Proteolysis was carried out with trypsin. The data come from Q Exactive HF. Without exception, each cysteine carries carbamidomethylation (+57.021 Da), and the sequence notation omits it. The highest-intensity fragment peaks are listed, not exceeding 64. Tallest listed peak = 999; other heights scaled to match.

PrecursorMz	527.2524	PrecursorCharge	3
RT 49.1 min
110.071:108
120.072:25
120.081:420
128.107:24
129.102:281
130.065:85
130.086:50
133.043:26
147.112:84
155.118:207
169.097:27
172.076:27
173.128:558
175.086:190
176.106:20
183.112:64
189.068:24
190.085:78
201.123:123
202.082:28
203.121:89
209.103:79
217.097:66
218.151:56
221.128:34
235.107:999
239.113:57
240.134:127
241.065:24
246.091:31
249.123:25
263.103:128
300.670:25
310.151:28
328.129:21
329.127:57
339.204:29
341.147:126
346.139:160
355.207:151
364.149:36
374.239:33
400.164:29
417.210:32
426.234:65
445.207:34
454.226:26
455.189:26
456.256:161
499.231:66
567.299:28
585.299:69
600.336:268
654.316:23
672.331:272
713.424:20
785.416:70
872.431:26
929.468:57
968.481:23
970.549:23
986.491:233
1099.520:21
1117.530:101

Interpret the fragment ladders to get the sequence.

The precursor has m/z 527.2524 and charge 3+, which gives a neutral mass of 1578.735 Da.

y series, reading in from the C-terminus, initial value water plus a proton (19.018):
y1 147.112: +128.094 = K
y2 218.151: +71.039 = A
y3 355.207: +137.056 = H
y4 456.256: +101.049 = T
y5 585.299: +129.043 = E
y6 672.331: +87.032 = S
y7 785.416: +113.085 = L/I
y9 929.468: +144.052 = tentatively G + S, order unknown
y10 986.491: +57.023 = G
y11 1117.530: +131.039 = M
Last y ion to whole peptide (MH+): 462.21 = a gap, left open

b series, N-terminal residue first, counted from a proton (1.007):
b2 263.103: +262.096 = tentatively D + F, or M + M, order unknown
b3 364.149: +101.046 = T

Given the precursor mass, the b ion at 364.149 and the y ion at 1117.530 break bonds that are 99.07 apart: V

Reading, N- to C-terminus: [262.096]TVMG[144.052]LSETHAK (unresolved stretches are given as masses). Each L may be isoleucine.

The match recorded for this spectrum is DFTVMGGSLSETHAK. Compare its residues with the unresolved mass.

262.096 = DF (calculated 262.095)
144.052 = GS (calculated 144.053)
Calculated mass 1578.735 Da; observed 1578.735 Da.

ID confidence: near certain
Ions assigned: imm(H) (110.071), imm(F) (120.081), y1-H2O+ (129.102), y1-NH3+ (130.086), y1+ (147.112), internal MG (189.068), y2-NH3+ (201.123), internal GGS (202.082), internal HA (209.103), y2+ (218.151), internal FT-CO (221.128), a2+ (235.107), internal TH (239.113), internal MGG (246.091), internal FT (249.123), b2+ (263.103), internal THA (310.151), b3-H2O+ (346.139), y3+ (355.207), b3+ (364.149), b4-H2O+ (445.207), internal SETH (455.189), y4+ (456.256), y5+ (585.299), y6-H2O+ (654.316), y6+ (672.331), y7+ (785.416), y9+ (929.468), y10-H2O+ (968.481), y10+ (986.491), y11-H2O+ (1099.520), y11+ (1117.530)